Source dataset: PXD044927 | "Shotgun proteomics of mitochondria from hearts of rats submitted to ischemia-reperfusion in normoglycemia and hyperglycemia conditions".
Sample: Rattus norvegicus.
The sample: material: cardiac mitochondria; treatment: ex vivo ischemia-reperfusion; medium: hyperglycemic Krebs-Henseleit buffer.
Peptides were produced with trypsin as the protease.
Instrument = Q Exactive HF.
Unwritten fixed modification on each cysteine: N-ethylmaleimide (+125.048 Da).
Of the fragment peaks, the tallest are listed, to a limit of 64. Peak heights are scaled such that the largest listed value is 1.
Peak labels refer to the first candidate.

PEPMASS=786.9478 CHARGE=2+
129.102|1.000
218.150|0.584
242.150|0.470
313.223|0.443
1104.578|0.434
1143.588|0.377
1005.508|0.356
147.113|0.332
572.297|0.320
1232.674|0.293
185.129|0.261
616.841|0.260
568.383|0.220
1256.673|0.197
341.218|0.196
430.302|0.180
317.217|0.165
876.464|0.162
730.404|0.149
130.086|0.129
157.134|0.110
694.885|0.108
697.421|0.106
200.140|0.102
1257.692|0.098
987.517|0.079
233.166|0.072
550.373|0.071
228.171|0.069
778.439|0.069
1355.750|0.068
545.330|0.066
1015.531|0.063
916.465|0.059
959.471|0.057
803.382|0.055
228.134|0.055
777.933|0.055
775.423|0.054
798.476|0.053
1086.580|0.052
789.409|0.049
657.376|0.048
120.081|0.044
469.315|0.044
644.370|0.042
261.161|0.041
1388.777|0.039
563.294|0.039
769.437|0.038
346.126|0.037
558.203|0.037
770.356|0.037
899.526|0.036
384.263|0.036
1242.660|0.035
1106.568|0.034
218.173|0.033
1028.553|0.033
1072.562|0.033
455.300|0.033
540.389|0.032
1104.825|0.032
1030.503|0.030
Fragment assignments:
y(1) +K	147.113
y(2) +A	218.150
y(3) +V	317.217
y(4) +L	430.302
y(5) +D	545.330
y(7) +TE	775.423
y(8) +T	876.464
y(9) +E	1005.508
y(10) +V	1104.578
y(11) +K	1232.674
y(11)++	616.841
y(13) +GV	1388.777
y(13)++	694.885
y(14)++ +A	730.404
b(2) +LA	185.129
b(3) +G	242.150
b(4) +V	341.218
b(5) +K	469.315
b(6) +V	568.383
b(7) +E	697.421
b(8) +T	798.476
b(9) +T	899.526
b(10) +E	1028.553
b(11) +D	1143.588
b(11)++	572.297
b(12) +L	1256.673
b(13) +V	1355.750
y(1)-H2O	129.102
y(1)-NH3	130.086
y(2)-H2O	200.140
y(12)-H2O++	657.376
b(6)-H2O	550.373
b(11)-H2O++	563.294
a(2)	157.134
a(4)	313.223
a(6)	540.389
precursor-H2O++	777.933
precursor-NH3++	778.439
AGV internal	228.134
VK internal	228.171
TED internal	346.126
GVKV internal	384.263
Proposed sequence: LAGVKVETTEDLVAK [almost certain]
Mods: none
Molecular formula: C69H121N17O24
Matched intensity: 88%
Backbone bonds with an ion: 14 of 14
From protein: Electron transfer flavoprotein subunit beta (Etfb, Q68FU3)
Taxon: Rattus norvegicus